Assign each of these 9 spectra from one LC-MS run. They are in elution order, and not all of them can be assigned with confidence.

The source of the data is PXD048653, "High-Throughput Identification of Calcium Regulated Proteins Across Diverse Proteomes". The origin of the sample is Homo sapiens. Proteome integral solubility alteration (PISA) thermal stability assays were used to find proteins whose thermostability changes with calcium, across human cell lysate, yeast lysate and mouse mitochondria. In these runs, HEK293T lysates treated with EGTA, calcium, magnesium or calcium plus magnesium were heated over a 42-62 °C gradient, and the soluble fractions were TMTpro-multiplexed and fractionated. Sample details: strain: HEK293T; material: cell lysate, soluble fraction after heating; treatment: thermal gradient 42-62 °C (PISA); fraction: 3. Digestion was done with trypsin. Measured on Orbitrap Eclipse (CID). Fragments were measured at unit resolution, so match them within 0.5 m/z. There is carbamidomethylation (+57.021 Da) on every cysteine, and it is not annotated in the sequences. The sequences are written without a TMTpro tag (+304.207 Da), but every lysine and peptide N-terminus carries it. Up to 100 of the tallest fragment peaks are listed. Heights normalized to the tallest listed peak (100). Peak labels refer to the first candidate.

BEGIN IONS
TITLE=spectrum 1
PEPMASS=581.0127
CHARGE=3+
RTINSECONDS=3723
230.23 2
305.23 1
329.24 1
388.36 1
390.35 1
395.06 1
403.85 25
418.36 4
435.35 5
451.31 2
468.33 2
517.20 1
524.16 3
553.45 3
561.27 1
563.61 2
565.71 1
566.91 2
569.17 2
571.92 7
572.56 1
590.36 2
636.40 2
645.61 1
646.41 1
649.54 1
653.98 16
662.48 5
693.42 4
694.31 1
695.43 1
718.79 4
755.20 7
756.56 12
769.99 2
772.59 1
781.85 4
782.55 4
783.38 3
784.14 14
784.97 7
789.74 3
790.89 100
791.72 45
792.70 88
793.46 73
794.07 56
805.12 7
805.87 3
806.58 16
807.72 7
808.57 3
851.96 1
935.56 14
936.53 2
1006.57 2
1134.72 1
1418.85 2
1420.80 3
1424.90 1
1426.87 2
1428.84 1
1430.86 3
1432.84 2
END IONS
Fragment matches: 403.85: y4 2+ or b4 2+, 806.58: y4 or b4, 935.56: y5 or b5, 784.14: b8 2+, 662.48: y8 2+, 693.42: b3, 418.36: b1, 553.45: y7 2+, 1006.57: b6, 636.40: b2, 694.31: b3 iso1
Best match: LW(+31.99)GLEAQKR
Probability: 0.40

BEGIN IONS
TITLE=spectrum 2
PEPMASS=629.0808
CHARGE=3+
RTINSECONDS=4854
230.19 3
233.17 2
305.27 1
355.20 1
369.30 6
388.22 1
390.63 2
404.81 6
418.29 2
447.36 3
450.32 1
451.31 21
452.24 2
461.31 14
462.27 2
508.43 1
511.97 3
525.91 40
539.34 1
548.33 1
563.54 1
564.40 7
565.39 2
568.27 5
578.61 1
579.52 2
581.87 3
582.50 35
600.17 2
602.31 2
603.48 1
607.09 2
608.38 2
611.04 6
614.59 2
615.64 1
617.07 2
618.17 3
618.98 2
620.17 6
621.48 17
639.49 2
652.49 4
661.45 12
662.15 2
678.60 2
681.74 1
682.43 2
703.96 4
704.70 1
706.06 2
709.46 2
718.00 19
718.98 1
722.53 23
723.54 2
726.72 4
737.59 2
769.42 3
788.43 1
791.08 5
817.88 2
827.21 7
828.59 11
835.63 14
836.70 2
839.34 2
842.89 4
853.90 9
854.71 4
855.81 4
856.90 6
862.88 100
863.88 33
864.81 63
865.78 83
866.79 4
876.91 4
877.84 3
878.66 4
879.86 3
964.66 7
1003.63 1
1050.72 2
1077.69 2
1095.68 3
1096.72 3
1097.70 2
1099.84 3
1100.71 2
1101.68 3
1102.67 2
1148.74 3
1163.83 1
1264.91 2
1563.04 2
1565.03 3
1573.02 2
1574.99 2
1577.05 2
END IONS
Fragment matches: 525.91: b4 2+, 582.50: b5 2+, 722.53: y4, 451.31: y1, 718.00: b8 2+, 621.48: y3, 461.31: b3 2+, 835.63: y5, 661.45: b7 2+, 964.66: y6, 564.40: y2, 404.81: b2 2+, 369.30: b1 2+, 652.49: b7-H2O 2+, 1148.74: y8, 723.54: y4 iso1, 1077.69: y7, 737.59: b1, 836.70: y5 iso1, 565.39: y2 iso1, 452.24: y1 iso1, 1050.72: b4, 1163.83: b5
Best match: KALELTGLK
Probability: 0.99
Formula: C68[13C]21H156N14[15N]6O22; Calculated mass: 1884.2230 Da; Share of listed intensity explained: 34%; Protein: Nucleolin (NCL, P19338)

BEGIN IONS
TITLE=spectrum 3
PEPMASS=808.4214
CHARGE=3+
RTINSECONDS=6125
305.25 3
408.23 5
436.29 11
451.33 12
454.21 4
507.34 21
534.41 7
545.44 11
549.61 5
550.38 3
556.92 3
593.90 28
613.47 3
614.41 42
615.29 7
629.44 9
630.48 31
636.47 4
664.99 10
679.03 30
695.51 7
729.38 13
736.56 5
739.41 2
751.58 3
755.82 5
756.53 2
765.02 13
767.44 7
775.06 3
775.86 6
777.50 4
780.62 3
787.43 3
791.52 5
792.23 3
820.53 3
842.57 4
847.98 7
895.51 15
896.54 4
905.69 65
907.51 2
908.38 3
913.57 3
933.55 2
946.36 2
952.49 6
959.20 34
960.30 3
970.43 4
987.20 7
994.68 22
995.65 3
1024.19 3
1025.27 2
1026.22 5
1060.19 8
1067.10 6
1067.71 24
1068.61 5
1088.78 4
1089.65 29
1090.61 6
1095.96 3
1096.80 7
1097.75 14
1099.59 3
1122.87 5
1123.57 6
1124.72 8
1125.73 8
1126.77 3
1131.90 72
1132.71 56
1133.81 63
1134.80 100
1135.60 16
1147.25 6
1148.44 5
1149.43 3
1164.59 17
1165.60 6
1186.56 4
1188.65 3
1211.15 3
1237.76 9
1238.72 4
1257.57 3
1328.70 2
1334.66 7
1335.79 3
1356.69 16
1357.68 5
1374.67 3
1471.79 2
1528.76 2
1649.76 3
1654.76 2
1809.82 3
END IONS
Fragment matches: 905.69: b15 2+, 614.41: y2, 959.20: y15 2+, 679.03: b10 2+ or y10-H2O 2+, 593.90: b8 2+, 1067.71: y7, 994.68: y16 2+, 507.34: b2, 1356.69: b10, 895.51: b5, 729.38: y3, 765.02: y12 2+, 451.33: y1, 436.29: b1, 629.44: b9 2+, 1237.76: y9, 847.98: b14 2+, 534.41: y7 2+, 767.44: b4, 615.29: y2 iso1, 987.20: b16 2+, 952.49: b6, 791.52: b13 2+, 736.56: y11 2+, 1068.61: y7 iso1, 408.23: a1, 1186.56: b8, 842.57: y4, 1238.72: y9 iso1, 1374.67: y10, 1809.82: b15, 913.57: y5, 1257.57: b9, 1471.79: y11, 1528.76: y12, 739.41: a4
Best match: MAPYQGPDAVPGALDYK + a sodium ion in place of a proton (+21.982 Da) (site open)
Probability: 0.90
Protein: Alpha-actinin-4 (ACTN4, O43707)

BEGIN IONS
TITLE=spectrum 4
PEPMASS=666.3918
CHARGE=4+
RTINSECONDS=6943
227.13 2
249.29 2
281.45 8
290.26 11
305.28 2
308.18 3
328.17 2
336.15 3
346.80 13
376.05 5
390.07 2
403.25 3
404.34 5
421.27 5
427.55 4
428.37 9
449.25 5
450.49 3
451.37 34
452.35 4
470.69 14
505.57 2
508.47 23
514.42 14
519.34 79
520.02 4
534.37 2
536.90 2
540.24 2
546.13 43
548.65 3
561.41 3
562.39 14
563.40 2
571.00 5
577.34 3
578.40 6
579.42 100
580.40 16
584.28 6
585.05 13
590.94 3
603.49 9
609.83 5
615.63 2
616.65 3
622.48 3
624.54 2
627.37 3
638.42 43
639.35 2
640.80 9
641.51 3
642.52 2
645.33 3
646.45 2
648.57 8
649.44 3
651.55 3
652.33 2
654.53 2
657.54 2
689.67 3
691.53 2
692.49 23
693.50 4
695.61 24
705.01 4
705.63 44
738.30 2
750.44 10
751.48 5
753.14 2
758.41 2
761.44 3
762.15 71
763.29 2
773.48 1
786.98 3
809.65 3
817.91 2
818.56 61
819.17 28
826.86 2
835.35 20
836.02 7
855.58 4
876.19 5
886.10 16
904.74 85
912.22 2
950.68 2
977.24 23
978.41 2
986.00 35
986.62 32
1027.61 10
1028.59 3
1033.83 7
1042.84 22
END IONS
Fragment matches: 579.42: y2, 904.74: b11 2+, 762.15: b8 2+, 818.56: b9 2+, 705.63: b7 2+, 986.00: b12 2+, 451.37: y1, 692.49: y3, 977.24: b12-H2O 2+, 1042.84: b13 2+, 580.40: y2 iso1, 562.39: y2-NH3 or y7-NH3 2+, 514.42: y6 2+, 346.80: y3 2+, 290.26: y2 2+, 1027.61: y6, 428.37: y4 2+, 640.80: b6 2+, 571.00: y7 2+, 876.19: b10 2+, 452.35: y1 iso1, 855.58: y4, 693.50: y3 iso1, 627.37: y8 2+, 1028.59: y6 iso1
Best match: TKEEALELIN(+0.98)GYIQK
Probability: 0.98
Formula: C102[13C]21H203N21[15N]6O36; Calculated mass: 2661.5411 Da; Share of listed intensity explained: 53%; Protein: Peptidyl-prolyl cis-trans isomerase NIMA-interacting 1 (PIN1, Q13526)

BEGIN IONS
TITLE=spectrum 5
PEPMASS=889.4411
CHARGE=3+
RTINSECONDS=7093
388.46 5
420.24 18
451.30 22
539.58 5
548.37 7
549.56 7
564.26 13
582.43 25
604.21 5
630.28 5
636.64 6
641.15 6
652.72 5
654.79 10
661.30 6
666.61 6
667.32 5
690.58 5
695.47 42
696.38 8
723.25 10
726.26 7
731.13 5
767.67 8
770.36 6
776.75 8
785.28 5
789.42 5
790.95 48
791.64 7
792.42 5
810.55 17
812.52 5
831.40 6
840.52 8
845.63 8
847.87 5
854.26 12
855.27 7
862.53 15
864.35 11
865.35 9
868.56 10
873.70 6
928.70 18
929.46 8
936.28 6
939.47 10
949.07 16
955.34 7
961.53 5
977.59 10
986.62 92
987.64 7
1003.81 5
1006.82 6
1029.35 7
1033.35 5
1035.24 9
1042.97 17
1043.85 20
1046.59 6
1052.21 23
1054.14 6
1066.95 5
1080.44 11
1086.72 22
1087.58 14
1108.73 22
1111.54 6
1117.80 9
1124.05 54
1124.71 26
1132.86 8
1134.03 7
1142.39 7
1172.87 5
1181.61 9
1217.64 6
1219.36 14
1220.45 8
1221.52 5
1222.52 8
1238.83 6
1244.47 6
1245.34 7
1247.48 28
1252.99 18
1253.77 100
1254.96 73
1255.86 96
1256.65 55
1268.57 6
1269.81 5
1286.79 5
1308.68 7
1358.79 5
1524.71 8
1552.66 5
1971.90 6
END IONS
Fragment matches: none made
Best match: no reliable match

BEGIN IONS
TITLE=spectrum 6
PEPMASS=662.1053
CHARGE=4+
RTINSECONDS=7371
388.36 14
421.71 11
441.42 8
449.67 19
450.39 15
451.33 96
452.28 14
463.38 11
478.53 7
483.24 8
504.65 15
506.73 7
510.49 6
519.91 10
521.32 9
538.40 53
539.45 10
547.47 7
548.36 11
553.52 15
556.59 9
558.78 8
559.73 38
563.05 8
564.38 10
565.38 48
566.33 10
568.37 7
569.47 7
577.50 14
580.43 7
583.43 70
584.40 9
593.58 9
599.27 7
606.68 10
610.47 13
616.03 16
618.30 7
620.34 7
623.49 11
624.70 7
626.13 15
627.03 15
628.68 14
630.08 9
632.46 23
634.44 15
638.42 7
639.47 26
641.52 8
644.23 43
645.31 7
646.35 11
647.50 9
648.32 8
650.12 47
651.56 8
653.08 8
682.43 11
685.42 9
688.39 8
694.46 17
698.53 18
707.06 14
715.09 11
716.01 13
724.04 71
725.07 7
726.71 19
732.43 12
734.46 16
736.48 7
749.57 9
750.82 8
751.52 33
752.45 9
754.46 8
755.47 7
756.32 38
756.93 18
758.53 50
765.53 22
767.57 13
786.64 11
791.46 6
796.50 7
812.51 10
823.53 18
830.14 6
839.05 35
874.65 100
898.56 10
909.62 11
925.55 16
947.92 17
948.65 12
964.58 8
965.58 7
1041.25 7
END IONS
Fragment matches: 874.65: b14 2+, 451.33: y1, 565.38: y2, 644.23: b9 2+, 839.05: b13 2+, 751.52: y4, 765.53: b12 2+, 694.46: y3, 452.28: y1 iso1, 716.01: b11 2+, 898.56: y5, 566.33: y2 iso1, 752.45: y4 iso1, 593.58: b8 2+, 754.46: b4-NH3, 547.47: y2-H2O, 1041.25: b17 2+
Best match: N(+0.98)HTLALTETGSVFAFGENK
Probability: 0.90
Formula: C106[13C]14H187N25[15N]4O37; Calculated mass: 2644.3994 Da; Share of listed intensity explained: 29%; Protein: Protein RCC2 (RCC2, Q9P258)

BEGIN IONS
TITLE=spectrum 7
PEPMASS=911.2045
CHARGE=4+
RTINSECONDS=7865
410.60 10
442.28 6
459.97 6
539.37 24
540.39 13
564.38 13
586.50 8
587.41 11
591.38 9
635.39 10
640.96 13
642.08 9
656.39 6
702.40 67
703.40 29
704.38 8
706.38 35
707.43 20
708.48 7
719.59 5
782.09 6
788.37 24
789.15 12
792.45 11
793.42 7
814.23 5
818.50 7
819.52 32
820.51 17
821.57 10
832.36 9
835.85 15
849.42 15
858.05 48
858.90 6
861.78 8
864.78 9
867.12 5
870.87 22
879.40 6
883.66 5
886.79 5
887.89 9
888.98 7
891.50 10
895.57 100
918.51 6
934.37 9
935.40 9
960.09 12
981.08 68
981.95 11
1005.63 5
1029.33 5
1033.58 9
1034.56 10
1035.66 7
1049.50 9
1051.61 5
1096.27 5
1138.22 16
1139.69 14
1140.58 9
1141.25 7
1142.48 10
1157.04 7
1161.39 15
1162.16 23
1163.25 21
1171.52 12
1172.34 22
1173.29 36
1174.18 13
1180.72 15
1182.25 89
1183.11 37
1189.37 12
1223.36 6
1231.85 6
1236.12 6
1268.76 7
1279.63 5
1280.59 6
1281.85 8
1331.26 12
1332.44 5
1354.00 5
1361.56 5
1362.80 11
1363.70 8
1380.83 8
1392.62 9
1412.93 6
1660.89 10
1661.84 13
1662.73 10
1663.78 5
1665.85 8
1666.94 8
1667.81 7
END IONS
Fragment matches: 1182.25: y18 2+, 702.40: y6, 1173.29: y18-H2O 2+, 706.38: b5, 819.52: b6, 703.40: y6 iso1, 539.37: y5, 707.43: b5 iso1, 820.51: b6 iso1, 1180.72: b9, 564.38: b3, 1362.80: y21 2+, 1034.56: y9-NH3, 635.39: b4, 1033.58: b8, 1035.66: y9-NH3 iso1, 442.28: y4, 1231.85: y19 2+, 918.51: b7, 1279.63: b10, 1051.61: y9
Best match: SGDAAIVDM(+15.99)VPGKPMCVESFSDYPPLGR, carrying a sodium ion in place of a proton (+21.982 Da) at an undetermined site
Probability: 0.90

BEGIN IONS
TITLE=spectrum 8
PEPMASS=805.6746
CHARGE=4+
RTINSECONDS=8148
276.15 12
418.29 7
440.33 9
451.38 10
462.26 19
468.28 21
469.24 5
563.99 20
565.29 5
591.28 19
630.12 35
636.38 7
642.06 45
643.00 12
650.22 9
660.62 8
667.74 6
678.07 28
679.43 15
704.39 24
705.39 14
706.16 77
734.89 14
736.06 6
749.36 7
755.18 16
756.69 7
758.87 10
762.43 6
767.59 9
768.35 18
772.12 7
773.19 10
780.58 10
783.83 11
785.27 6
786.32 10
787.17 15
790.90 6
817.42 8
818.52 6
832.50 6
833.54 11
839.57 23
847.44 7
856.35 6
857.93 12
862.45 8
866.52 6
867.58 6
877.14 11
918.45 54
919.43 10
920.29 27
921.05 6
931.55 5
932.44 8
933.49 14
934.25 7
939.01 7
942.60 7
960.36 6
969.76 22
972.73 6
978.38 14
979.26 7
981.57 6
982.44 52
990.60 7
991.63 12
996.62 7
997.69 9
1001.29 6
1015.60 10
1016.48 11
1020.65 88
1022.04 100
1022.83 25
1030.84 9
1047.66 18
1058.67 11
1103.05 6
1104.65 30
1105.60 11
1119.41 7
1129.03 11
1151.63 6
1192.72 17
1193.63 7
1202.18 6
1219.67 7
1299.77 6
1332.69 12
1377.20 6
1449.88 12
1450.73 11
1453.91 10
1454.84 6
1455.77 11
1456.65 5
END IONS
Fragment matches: 918.45: y8, 642.06: b6 2+, 1104.65: y9, 704.39: y6, 969.76: y16 2+, 468.28: b1, 591.28: y5, 462.26: y4, 755.18: b8 2+, 276.15: y2, 1332.69: y11, 1105.60: y9 iso1, 1058.67: b13 2+, 919.43: y8 iso1, 440.33: a1, 862.45: y19 3+, 817.42: y7, 1219.67: y10, 749.36: b4, 636.38: b3, 847.44: y14-H2O 2+, 832.50: b5-H2O, 1202.18: b15 2+, 1151.63: b14 2+, 1001.29: b12 2+, 565.29: b2, 469.24: b1 iso1
Best match: YPALTKPENQDIDWTLLEGETR with a sodium ion in place of a proton (+21.982 Da) (unlocalised)
Probability: 0.90
Protein: Plastin-3 (PLS3, P13797)

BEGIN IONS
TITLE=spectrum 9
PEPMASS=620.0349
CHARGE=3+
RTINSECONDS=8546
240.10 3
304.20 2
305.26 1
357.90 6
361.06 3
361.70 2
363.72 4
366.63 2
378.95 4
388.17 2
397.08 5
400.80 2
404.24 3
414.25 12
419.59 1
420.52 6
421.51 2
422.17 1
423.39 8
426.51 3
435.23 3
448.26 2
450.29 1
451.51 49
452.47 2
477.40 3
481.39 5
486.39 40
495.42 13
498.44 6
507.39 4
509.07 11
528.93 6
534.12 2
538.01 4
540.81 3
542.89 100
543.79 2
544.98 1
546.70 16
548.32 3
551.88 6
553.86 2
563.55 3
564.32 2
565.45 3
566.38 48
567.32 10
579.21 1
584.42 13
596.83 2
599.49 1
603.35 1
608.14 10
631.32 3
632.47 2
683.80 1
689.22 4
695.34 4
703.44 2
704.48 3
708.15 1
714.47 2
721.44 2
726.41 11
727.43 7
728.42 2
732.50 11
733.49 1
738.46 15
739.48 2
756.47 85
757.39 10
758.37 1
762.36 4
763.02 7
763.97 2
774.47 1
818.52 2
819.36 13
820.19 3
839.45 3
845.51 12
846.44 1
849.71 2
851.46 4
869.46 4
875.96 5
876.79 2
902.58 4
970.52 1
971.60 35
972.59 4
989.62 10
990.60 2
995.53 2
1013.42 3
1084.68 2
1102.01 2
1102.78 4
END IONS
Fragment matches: 542.89: b8-H2O 2+, 756.47: y3, 451.51: y1 or b6 2+, 566.38: y2, 486.39: b7-H2O 2+, 971.60: b7-H2O, 738.46: y3-H2O, 495.42: b7 2+, 414.25: b5-H2O 2+, 845.51: b5, 732.50: b4, 567.32: y2 iso1, 757.39: y3 iso1, 989.62: b7, 423.39: b5 2+, 551.88: b8 2+, 1102.78: b8, 507.39: y6 2+, 902.58: b6, 869.46: y4, 404.24: b1, 548.32: y2-H2O, 714.47: b4-H2O, 739.48: y3-H2O iso1, 990.60: b7 iso1, 733.49: b4 iso1, 846.44: b5 iso1
Best match: VNLTLGSIW(+3.99)DK
Probability: 0.90
Formula: C72[13C]14H142N16[15N]4O24; Calculated mass: 1857.0857 Da; Share of listed intensity explained: 65%; Protein: Isoform 2 of Neutral alpha-glucosidase AB (GANAB, Q14697-2)